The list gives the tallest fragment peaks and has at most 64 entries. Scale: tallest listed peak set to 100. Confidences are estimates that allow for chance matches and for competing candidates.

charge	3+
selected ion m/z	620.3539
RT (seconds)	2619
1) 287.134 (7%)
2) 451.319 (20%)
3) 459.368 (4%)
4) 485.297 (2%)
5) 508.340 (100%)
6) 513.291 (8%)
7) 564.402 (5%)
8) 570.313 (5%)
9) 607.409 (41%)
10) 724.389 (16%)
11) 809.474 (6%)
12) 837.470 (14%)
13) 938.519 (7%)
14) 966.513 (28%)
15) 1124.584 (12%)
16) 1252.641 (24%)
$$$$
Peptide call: VRAWGPGLETGQVGK[TMTpro] (prob. 0.99)
Mods: a TMTpro tag on K15; Elemental formula: C77[13C]7H136N22[15N]2O23; Precursor error: +0.7 ppm; Explained intensity: 97%; Cleavages seen: 9 of 14; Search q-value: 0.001; Protein: Filamin-C (FLNC, Q14315); Residues: 574-588; Protein's organism: Homo sapiens; Measured neutral mass: 1858.040 Da; Stretches of unproven order: V1-W4, P6-G7, T10-G11
Peaks accounted for: 451.319 y1 | 508.340 y2 | 607.409 y3 | 513.291 b4 | 570.313 b5 | 724.389 b7 | 837.470 b8 | 966.513 b9 | 1124.584 b11 | 1252.641 b12 | 485.297 a4 | 809.474 a8 | 938.519 a9 | 287.134 internal TGQ

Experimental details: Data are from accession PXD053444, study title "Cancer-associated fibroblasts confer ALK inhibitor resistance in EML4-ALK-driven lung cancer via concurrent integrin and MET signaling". Sample species: Homo sapiens. Conditions of this sample: run type: fraction series; extract: whole proteome (no phospho-enrichment); tmt channels: vehicle (DMSO) or ALK inhibitor (AL1), monoculture or coculture with fibroblasts, 4 replicates each; fraction: 13. Proteolysis: trypsin. Spectra were acquired on Q Exactive.